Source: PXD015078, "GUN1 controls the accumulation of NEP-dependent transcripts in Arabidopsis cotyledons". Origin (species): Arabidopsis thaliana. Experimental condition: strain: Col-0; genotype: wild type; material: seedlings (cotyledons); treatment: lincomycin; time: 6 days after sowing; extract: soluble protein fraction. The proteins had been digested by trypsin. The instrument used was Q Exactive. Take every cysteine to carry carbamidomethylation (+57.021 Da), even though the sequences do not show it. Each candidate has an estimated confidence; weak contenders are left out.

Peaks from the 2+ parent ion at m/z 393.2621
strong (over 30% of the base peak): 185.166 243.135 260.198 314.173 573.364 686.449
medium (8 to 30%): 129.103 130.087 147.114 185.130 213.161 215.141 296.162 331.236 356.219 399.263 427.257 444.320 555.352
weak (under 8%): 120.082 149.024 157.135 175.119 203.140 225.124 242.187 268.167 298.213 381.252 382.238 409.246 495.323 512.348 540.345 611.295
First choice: VLELALK
Reliability: 95%
Precursor error: +4.8 ppm | Cleavages seen: 6 of 6 | Precursor neutral mass: 784.510 Da
Fragment matches:
147.114	y1
260.198	y2
331.236	y3
444.320	y4
573.364	y5
686.449	y6
213.161	b2
129.103	y1-H2O
130.087	y1-NH3
242.187	y2-H2O
555.352	y5-H2O
185.166	a2
157.135	LA-CO internal
185.130	LA internal
215.141	LE-CO internal
225.124	LE-H2O internal
243.135	LE internal
296.162	ELA-H2O internal
298.213	LAL internal
314.173	ELA internal
356.219	LEL internal
427.257	LELA internal